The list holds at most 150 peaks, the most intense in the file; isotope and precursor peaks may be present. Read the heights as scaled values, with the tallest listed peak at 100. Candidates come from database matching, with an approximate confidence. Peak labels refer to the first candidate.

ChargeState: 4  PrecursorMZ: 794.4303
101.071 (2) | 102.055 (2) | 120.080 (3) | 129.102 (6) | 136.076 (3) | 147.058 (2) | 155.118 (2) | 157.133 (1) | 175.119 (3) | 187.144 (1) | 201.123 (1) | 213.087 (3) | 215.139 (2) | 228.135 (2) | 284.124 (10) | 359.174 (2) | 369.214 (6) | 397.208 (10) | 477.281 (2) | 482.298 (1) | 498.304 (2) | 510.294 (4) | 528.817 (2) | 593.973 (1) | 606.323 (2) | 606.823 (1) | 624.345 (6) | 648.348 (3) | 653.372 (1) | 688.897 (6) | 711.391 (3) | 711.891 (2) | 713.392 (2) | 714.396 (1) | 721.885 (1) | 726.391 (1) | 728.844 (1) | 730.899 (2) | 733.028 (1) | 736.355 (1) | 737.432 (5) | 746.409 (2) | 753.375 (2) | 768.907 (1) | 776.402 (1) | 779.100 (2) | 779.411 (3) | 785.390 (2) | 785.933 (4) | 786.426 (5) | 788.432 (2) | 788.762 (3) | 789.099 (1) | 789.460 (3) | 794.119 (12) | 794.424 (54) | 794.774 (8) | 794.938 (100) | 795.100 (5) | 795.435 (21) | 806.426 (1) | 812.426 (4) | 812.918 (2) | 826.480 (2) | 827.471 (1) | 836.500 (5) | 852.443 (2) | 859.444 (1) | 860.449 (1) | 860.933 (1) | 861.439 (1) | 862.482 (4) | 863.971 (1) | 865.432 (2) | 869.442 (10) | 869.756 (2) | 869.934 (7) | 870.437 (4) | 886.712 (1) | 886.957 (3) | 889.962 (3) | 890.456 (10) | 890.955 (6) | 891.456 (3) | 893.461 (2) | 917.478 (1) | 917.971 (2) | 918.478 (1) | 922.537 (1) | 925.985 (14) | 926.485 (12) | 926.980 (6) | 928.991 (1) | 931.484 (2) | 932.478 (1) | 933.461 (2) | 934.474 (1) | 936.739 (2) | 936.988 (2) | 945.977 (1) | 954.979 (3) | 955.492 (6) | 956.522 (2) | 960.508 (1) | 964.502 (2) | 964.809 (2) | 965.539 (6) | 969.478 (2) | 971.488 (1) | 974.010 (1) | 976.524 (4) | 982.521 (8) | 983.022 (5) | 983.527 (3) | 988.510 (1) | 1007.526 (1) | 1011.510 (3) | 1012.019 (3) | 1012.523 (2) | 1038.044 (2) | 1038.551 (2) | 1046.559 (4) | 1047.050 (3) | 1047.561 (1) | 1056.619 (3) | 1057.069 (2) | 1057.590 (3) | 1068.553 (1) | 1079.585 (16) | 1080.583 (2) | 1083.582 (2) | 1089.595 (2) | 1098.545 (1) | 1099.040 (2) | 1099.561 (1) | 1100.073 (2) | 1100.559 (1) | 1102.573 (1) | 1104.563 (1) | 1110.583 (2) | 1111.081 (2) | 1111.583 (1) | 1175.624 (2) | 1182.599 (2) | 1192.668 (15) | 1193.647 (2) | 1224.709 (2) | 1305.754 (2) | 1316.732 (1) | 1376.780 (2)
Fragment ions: precursor^4+ (794.42); y15^2+ (925.99); y15^2+ isotope (926.49); y14^2+ (869.44); y16^2+ (982.52); y15^2+ 2nd isotope (926.98); y16^2+ isotope (983.02); y17^2+ (1046.56); y13^2+ (812.43); y11^2+ (711.39); y16^2+ 2nd isotope (983.53); b2-H2O^2+ (120.08); y1 (175.12); b7 (826.48); imm. Q (101.07); b6 (713.39); y11^2+ isotope (711.89); y17-NH3^2+ (1038.04); b10^2+ (606.32); y18^2+ (1110.58); y17-NH3^2+ isotope (1038.55); y18^2+ isotope (1111.08); b9 (1083.58); imm. E (102.06); y18^2+ 2nd isotope (1111.58); y15-NH3^2+ (917.48); y14-NH3^2+ (860.93); y14-NH3^2+ isotope (861.44); b10^2+ isotope (606.82); y21^3+ (859.44); y16-NH3^2+ (974.01); y12^2+ (768.91); b6 isotope (714.40)
Candidate sequences:
  KQTIQNIEQQIINSDTEFTKIELERR | 90%
Formula: C136H228N40O47
Calculated mass: 3173.6681 Da
Precursor mass error: +7.6 ppm
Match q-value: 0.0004
Taxon: Akkermansia muciniphila
Neutral mass: 3173.692 Da
Order not shown by the fragments: K1-Q5, T16-R25

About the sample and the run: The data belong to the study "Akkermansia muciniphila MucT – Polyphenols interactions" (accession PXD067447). Sample: Akkermansia muciniphila ATCC BAA-835. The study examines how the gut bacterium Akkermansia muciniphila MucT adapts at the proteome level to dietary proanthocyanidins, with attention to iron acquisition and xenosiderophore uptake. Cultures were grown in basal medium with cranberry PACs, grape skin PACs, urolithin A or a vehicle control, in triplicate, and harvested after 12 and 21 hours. The sample: strain: MucT (ATCC BAA-835); material: cells; medium: basal medium; treatment: vehicle control; time: 12 h. The peptides result from digestion with trypsin. Measured on Orbitrap Exploris 480 (HCD).